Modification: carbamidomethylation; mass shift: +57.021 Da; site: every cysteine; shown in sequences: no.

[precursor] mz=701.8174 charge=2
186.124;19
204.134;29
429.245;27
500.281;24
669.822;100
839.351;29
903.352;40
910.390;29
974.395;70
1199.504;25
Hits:
1. [Acetyl]-SRPM[Oxidation]EEDAPQGK	fairly confident
Modified residues: acetylation on the N-terminus and oxidation on M4; Molecular formula: C56H91N17O23S; Calculated mass: 1401.6194 Da; Precursor mass error: +0.6 ppm; Matched intensity: 100%; Backbone bonds with an ion: 3 of 11; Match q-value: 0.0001; Source protein: Small nuclear ribonucleoprotein Sm D2 (LOC101246377, A0A3Q7I6X8); Protein's organism: Solanum lycopersicum; Observed mass: 1401.620 Da; Order not shown by the fragments: S1-D7, P9-Q10, G11-K12
Assignments:
204.134,y2
429.245,y4
500.281,y5
903.352,b7
974.395,b8
1199.504,b10
186.124,y2-H2O
839.351,b7-CH4SO
910.390,b8-CH4SO
669.822,precursor-CH4SO^2+

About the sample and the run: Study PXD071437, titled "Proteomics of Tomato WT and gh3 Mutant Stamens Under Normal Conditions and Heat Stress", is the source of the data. The sample under study is from Solanum lycopersicum. Sample details: strain: Micro-Tom; material: stamens from 10 mm floral buds. Proteolytic enzyme: trypsin. The data come from Q Exactive.